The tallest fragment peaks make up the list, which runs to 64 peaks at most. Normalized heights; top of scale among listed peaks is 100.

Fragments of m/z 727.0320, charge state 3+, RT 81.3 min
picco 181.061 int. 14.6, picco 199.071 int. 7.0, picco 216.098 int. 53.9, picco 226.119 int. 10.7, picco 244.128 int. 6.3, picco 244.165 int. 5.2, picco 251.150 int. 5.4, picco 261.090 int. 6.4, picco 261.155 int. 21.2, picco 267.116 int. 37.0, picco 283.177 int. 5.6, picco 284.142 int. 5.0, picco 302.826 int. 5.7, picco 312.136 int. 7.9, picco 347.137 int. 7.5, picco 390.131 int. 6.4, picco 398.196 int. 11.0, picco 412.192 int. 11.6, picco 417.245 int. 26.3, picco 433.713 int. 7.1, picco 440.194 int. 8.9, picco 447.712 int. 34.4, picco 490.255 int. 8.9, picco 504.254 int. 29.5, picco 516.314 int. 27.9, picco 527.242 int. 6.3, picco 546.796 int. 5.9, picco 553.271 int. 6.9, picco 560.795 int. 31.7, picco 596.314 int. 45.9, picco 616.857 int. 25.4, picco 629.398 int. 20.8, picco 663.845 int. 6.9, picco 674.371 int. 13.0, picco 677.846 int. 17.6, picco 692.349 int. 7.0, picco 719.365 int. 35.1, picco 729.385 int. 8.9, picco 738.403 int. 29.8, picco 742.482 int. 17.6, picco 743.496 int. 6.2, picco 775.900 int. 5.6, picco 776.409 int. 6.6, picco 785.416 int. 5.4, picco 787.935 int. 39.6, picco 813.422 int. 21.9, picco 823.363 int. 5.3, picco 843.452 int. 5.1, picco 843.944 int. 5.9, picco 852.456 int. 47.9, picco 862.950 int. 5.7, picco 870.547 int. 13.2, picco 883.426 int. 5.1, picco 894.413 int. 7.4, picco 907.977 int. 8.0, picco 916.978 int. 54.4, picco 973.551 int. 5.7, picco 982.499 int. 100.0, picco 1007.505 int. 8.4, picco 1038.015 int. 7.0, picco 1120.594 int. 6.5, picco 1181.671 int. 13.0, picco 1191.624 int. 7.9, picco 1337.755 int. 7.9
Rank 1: SQMEEVQDELFQRLTIGR
How sure: 0.90
Theoretical neutral mass: 2178.0739 Da
Mass error: +0.1 ppm
Share of listed intensity explained: 40%
Bond coverage: 7 of 17
Marked peaks:
616.86 → y10++
674.37 → y11++
738.40 → y12++
787.94 → y13++
852.46 → y14++
916.98 → y15++
982.50 → y16++
216.10 → b2
347.14 → b3
973.55 → y8-NH3
843.45 → y14-H2O++
843.94 → y14-NH3++
907.98 → y15-H2O++
1038.02 → y17-NH3++
199.07 → b2-NH3
390.13 → int MEE

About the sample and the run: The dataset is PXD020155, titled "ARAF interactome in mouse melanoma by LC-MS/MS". Taxonomy: Mus musculus. Experimental condition: strain: NRAS-mutated mouse melanoma cells; material: cultured melanoma cells; medium: HAM F-12 with 10% fetal bovine serum; extract: anti-ARAF immunoprecipitation, on-bead tryptic digest. Digestion protease: trypsin. These are HCD spectra acquired on Q Exactive HF-X.